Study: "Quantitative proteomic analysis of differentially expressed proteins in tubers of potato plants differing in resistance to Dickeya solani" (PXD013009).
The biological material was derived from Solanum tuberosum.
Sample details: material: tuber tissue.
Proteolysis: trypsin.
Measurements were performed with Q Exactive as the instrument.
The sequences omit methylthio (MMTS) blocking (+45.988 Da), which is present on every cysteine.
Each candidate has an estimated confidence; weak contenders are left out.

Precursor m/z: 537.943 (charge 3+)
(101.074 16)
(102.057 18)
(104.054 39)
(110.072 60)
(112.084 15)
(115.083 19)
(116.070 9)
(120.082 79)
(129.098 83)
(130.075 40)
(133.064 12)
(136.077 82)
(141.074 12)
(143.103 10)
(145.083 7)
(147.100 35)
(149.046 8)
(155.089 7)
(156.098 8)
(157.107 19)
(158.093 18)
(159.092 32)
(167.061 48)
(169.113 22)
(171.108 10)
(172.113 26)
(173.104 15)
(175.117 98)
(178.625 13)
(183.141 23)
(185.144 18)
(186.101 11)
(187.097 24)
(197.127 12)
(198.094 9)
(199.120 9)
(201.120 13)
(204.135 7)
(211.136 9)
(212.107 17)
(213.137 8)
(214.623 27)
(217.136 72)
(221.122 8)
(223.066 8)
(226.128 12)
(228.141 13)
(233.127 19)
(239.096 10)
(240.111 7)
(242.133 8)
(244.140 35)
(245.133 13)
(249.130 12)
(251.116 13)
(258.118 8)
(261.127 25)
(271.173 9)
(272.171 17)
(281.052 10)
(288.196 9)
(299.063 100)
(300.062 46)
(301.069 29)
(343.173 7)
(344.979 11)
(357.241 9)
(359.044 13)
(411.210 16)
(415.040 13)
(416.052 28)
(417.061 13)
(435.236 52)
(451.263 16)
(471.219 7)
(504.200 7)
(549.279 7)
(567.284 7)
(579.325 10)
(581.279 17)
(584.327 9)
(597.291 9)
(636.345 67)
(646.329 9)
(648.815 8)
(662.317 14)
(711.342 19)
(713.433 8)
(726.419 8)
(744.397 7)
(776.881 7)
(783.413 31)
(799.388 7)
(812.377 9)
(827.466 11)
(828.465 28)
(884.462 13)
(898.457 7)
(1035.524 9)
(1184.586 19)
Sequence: RRDWNTFGQYLR
Conf.: 99%
Mods: none
Molecular formula: C72H106N24O19
Calculated monoisotopic mass: 1610.8066 Da
Explained intensity: 29%
Backbone bonds with an ion: 8 of 11
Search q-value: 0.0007
Neutral mass: 1610.807 Da
Fragment annotation: {"120.082": "immonium F", "136.077": "immonium Y", "157.107": "b2++", "158.093": "y1-NH3", "159.092": "immonium W", "175.117": "y1", "214.623": "b3++", "271.173": "y2-NH3", "411.210": "b3-NH3", "451.263": "y3", "579.325": "y4", "581.279": "b9++", "597.291": "b4-NH3", "636.345": "y5", "711.342": "b5-NH3", "783.413": "y6", "812.377": "b6-NH3", "884.462": "y7", "1184.586": "y9"}